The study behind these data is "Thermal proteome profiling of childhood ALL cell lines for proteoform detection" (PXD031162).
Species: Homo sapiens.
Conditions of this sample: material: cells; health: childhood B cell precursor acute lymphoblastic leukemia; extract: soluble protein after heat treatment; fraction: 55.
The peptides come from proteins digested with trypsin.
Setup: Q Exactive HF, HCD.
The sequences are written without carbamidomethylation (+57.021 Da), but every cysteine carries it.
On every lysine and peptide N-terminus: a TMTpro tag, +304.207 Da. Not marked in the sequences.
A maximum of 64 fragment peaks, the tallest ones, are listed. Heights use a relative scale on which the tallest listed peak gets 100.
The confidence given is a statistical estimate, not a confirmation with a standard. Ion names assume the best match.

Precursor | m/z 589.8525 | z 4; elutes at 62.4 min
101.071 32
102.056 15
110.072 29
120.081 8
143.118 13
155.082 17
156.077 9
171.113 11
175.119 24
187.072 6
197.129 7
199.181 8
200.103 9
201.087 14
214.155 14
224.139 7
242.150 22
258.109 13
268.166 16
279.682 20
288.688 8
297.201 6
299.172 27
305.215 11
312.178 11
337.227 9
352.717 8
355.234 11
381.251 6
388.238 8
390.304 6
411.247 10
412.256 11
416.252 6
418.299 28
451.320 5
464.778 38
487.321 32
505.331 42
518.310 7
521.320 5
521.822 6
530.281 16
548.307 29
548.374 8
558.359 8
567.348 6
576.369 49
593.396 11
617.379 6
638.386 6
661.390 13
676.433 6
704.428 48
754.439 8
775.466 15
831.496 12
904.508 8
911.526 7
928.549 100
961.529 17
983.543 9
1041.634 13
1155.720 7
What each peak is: 175.119 (y1); 312.178 (y2); 411.247 (y3); 548.307 (y4); 661.390 (y5); 831.496 (y7); 416.252 (y7++); 928.549 (y8); 464.778 (y8++); 1041.634 (y9); 521.320 (y9++); 418.299 (b1); 505.331 (b2); 576.369 (b3); 704.428 (b4); 775.466 (b5); 904.508 (b6); 961.529 (b7); 911.526 (y8-NH3); 487.321 (b2-H2O); 558.359 (b3-H2O); 390.304 (a1); 548.374 (a3); 676.433 (a4); 143.118 (internal-GL-CO); 155.082 (internal-PG); 171.113 (internal-GL); 187.072 (internal-EG); 200.103 (internal-AQ); 201.087 (internal-AE); 214.155 (internal-LQ-CO); 242.150 (internal-LQ); 258.109 (internal-AEG); 268.166 (internal-LPG); 299.172 (internal-GLQ); 355.234 (internal-LQL); 381.251 (internal-LLPG); 412.256 (internal-GLQL); 518.310 (internal-PGLIH); 617.379 (internal-PGLIHV); 101.071 (imm. Q); 102.056 (imm. E); 110.072 (imm. H); 305.215 (cleaved tag); 521.822 (y9++ 13C)
Best hit: LSAQAEGLQLLPGLIHVHR
P(correct): 99%
Calculated monoisotopic mass: 2355.3711 Da
Order taken from the database: L8-L10, G13-L14